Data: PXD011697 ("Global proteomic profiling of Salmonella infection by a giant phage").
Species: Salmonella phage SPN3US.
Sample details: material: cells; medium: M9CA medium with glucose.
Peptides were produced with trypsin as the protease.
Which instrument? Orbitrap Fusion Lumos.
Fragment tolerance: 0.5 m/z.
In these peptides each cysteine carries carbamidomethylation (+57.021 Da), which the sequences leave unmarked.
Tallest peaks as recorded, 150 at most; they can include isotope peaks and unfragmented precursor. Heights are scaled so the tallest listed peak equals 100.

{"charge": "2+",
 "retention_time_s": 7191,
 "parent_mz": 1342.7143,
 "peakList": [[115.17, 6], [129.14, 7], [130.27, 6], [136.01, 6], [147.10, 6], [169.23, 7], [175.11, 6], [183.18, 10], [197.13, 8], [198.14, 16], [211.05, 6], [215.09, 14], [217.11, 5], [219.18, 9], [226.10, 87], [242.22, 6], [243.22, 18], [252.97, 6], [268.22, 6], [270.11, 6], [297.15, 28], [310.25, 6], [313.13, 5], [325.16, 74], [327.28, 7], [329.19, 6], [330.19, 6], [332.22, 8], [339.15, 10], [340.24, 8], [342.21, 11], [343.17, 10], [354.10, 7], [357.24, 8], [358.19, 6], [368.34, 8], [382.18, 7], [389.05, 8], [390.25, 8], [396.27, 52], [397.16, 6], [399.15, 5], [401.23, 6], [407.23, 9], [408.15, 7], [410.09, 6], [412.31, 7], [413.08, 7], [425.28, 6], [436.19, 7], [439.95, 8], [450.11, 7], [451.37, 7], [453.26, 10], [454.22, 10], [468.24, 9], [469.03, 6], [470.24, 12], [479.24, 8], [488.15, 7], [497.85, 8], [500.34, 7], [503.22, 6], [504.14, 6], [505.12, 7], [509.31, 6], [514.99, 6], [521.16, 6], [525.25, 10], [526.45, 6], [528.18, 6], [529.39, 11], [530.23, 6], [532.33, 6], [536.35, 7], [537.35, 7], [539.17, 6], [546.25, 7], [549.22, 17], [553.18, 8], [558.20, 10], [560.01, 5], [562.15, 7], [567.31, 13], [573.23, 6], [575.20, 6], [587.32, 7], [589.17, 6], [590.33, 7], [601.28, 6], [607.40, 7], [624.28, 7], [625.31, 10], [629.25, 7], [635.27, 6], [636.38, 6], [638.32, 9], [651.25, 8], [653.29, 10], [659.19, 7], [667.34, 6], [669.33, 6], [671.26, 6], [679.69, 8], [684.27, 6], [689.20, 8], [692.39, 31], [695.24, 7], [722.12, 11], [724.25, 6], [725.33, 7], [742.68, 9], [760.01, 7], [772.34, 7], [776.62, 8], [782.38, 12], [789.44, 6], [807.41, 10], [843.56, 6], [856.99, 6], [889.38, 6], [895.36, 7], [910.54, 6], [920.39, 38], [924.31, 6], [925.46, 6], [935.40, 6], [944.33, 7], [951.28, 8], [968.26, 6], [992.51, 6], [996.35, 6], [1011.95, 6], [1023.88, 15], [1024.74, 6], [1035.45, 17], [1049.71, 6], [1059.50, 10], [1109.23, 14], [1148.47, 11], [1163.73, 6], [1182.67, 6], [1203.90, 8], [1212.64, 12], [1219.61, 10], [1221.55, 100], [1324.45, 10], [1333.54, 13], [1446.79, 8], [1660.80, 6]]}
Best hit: EIPQVAGSLEE[Methyl]ALNALDLDREFLK
Assignment confidence: 45%
Next best: EIPQVAGSLE[Methyl]EALNALDLDREFLK (confidence 45%)
Measured neutral mass: 2683.414 Da
Identified fragments (first sequence): 147.10 -> y1 | 407.23 -> y3 | 536.35 -> y4 | 692.39 -> y5 | 807.41 -> y6 | 920.39 -> y7 | 1035.45 -> y8 | 1148.47 -> y9 | 1219.61 -> y10 | 1446.79 -> y12 | 1660.80 -> y14 | 1023.88 -> y18 2+ | 1059.50 -> y19 2+ | 1109.23 -> y20 2+ | 468.24 -> b4 | 567.31 -> b5 | 638.32 -> b6 | 695.24 -> b7 | 782.38 -> b8 | 129.14 -> y1-H2O | 242.22 -> y2-H2O | 390.25 -> y3-NH3 | 789.44 -> y6-H2O | 549.22 -> b5-H2O | 215.09 -> a2 | 667.34 -> a7 | 243.22 -> b2 or y2-NH3 | 1221.55 -> y22 2+ or b12-NH3